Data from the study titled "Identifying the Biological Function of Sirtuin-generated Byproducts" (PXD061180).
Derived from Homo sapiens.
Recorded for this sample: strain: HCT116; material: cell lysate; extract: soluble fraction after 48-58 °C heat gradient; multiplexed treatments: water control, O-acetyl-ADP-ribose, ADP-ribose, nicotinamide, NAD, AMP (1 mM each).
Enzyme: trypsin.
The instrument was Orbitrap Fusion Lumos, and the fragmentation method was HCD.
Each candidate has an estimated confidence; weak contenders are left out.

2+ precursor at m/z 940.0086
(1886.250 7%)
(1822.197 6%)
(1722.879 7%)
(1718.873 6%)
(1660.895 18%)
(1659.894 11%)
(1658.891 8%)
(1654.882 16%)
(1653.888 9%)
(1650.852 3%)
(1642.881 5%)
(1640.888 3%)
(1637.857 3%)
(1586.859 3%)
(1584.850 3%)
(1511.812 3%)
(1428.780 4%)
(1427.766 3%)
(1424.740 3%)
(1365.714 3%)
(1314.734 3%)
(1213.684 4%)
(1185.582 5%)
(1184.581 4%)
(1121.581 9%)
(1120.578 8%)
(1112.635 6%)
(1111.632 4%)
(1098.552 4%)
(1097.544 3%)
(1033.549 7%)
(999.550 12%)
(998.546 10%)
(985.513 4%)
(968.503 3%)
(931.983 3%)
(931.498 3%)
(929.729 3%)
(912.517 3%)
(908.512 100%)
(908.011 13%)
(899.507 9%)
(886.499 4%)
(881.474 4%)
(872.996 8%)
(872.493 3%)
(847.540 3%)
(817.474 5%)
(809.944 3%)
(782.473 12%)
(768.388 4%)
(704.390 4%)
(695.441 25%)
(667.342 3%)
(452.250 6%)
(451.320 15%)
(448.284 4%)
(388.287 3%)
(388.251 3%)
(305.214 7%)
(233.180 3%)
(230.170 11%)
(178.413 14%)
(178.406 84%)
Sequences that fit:
- (tmtpro)-M(ox)NTTLSESPFK(tmtpro)	99%
Error: -1.5 ppm
Backbone bonds with an ion: 8 of 10
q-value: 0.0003
Taxon: Homo sapiens
Observed mass: 1878.003 Da
Order not shown by the fragments: N2-T3, P9-F10
Labelled peaks: 451.320 [y1], 695.441 [y3], 782.473 [y4], 998.546 [y6], 1111.632 [y7], 1427.766 [y10], 452.250 [b1], 667.342 [b3], 768.388 [b4], 881.474 [b5], 968.503 [b6], 1097.544 [b7], 1184.581 [b8], 704.390 [b4-CH4SO], 817.474 [b5-CH4SO], 1033.549 [b7-CH4SO], 1120.578 [b8-CH4SO], 908.011 [precursor-CH4SO++], 931.498 [precursor-NH3++], 305.214 [intact tag], 999.550 [y6 isotope], 1098.552 [b7 isotope], 1121.581 [b8-CH4SO isotope], 1185.582 [b8 isotope], 1428.780 [y10 isotope]